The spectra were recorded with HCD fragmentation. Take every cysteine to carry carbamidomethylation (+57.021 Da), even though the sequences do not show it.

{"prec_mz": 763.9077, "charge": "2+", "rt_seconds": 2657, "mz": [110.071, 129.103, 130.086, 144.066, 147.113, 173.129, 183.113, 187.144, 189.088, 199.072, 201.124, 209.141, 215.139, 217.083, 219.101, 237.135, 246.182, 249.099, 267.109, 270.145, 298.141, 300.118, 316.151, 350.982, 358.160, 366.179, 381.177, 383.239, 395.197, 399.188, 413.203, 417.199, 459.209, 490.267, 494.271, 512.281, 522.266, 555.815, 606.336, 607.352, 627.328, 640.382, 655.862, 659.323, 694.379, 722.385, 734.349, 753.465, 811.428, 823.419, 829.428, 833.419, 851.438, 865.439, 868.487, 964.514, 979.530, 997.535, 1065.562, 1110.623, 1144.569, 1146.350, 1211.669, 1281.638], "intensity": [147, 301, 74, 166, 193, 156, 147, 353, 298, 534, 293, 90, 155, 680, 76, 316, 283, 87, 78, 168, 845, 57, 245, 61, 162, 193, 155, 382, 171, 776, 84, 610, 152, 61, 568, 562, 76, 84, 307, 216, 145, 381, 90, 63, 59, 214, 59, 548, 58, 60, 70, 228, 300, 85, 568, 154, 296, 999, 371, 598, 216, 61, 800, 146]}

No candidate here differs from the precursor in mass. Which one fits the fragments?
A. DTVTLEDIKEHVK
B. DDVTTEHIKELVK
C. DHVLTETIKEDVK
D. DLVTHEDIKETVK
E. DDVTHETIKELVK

The answer is A, DTVTLEDIKEHVK. Matches among the b and y ions: 19 for A, 3 for B, 3 for C, 3 for D and 3 for E.

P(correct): 0.99
Fragment annotation: 997.535 y8; 298.141 b3-H2O; 1211.669 y10; 399.188 b4-H2O; 217.083 b2; 417.199 b4; 1110.623 y9; 868.487 y7; 494.271 y4-H2O; 512.281 y4; 753.465 y6; 199.072 b2-H2O; 383.239 y3; 640.382 y5; 187.144 internal-TL-CO; 237.135 internal-HV; 606.336 y10²⁺; 129.103 y1-H2O; 189.088 a2; 979.530 y8-H2O; 201.124 internal-TV; 246.182 y2; 316.151 b3; 1144.569 b10; 147.113 y1; 366.179 internal-EHV; 358.160 internal-LED; 173.129 internal-TV-CO; 215.139 internal-TL; 459.209 internal-TLED; 183.113 internal-TV-H2O; 110.071 H immonium; 1281.638 b11; 209.141 internal-HV-CO; 655.862 y11²⁺; 249.099 internal-EH-H2O; 555.815 y9²⁺; 267.109 internal-EH; 130.086 y1-NH3; 659.323 b6; 490.267 y8-H2O²⁺